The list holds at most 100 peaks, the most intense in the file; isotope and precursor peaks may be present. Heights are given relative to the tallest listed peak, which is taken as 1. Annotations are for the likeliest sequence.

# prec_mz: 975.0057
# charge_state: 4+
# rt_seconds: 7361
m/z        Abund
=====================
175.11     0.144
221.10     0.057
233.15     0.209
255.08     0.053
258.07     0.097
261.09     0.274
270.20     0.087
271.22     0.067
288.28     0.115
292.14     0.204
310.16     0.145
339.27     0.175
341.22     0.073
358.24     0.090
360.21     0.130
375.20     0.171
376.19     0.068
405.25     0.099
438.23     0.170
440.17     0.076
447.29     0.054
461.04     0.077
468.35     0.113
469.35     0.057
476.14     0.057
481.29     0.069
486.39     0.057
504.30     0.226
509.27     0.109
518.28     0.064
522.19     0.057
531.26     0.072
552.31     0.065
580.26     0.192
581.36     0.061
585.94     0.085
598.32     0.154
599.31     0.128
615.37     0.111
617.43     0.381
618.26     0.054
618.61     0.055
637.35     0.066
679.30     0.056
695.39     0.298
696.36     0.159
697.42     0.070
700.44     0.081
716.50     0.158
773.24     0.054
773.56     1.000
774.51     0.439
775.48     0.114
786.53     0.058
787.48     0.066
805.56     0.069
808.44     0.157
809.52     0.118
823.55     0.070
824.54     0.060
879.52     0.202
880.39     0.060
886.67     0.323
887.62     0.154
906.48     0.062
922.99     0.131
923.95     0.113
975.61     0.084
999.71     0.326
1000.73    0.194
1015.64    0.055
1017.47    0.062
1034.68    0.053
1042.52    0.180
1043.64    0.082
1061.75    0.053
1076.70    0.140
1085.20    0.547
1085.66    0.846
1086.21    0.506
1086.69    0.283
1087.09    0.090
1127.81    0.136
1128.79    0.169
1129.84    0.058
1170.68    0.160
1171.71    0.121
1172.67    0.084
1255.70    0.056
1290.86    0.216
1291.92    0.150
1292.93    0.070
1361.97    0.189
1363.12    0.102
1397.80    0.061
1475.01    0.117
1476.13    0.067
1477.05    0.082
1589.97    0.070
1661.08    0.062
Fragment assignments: 175.11 y1 +R, 288.28 y2 +L, 375.20 y3 +S, 504.30 y4 +E, 617.43 y5 +L, 716.50 y6 +V, 773.56 y7 +G, 886.67 y8 +L, 999.71 y9 +L, 1127.81 y10 +Q, 1290.86 y11 +Y, 1361.97 y12 +A, 1475.01 y13 +L, 1589.97 y14 +D, 1661.08 y15 +A, 1085.20 y20++, 261.09 b2 +FL, 360.21 b3 +V, 447.29 b4 +S, 823.55 b8, 270.20 y2-H2O, 358.24 y3-NH3, 486.39 y4-H2O, 805.56 b8-H2O, 1015.64 b10-H2O, 233.15 a2, 618.26 y5 iso1, 774.51 y7 iso1, 887.62 y8 iso1, 1000.73 y9 iso1, 1291.92 y11 iso1, 1363.12 y12 iso1, 1476.13 y13 iso1
Candidates:
1. FLVSTSTSPLQEFYGAPPDQAADLAYQLLGVLESLR, near certain, 99%
Modifications: none | Formula: C178H274N42O56 | Precursor error: +1.4 ppm | Order taken from the database: F1-L2, T5-S8, P9-A16, P17-A21

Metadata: Protease: trypsin. Ions fragmented via HCD. Fragments were measured at unit resolution, so match them within 0.5 m/z.